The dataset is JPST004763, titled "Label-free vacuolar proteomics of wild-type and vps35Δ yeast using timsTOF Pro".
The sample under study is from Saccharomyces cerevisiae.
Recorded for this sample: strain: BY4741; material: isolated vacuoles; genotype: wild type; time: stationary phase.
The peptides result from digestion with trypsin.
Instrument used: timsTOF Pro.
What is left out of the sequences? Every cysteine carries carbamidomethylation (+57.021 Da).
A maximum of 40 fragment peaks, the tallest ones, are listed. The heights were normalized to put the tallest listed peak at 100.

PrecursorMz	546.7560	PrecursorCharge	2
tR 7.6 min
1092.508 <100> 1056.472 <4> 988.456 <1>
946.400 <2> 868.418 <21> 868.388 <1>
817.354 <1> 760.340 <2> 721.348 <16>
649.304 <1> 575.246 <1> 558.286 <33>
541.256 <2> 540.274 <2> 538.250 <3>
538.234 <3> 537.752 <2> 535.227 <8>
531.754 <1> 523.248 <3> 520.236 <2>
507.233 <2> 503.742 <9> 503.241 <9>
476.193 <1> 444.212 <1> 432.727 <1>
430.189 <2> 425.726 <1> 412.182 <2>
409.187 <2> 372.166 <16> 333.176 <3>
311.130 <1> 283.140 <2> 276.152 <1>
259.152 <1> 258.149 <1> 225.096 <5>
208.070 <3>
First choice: SHFYPQGEK
Confidence: near certain, 99%
Mods: none
Chemical formula: C50H69N13O15
Precursor error: -5.6 ppm
Bond coverage: 7 of 8
Protein's organism: Saccharomyces cerevisiae
Observed mass: 1091.497 Da
Interpreted peaks: 1092.51 (precursor); 558.29 (y5); 868.42 (y7); 721.35 (y6); 372.17 (b3); 503.74 (y8^2 M+1); 503.24 (y8^2); 535.23 (b4); 225.10 (b2); 333.18 (y3); 538.25 (precursor-17^2); 507.23 (a4); 541.26 (y5-17); 946.40 (b8); 409.19 (b7^2); 283.14 (int. PQG); 412.18 (int. PQGE); 540.27 (y5-18); 760.34 (b6); 537.75 (precursor-18^2); 817.35 (b7); 988.46 (y8-17); 444.21 (y4-17); 276.15 (y2)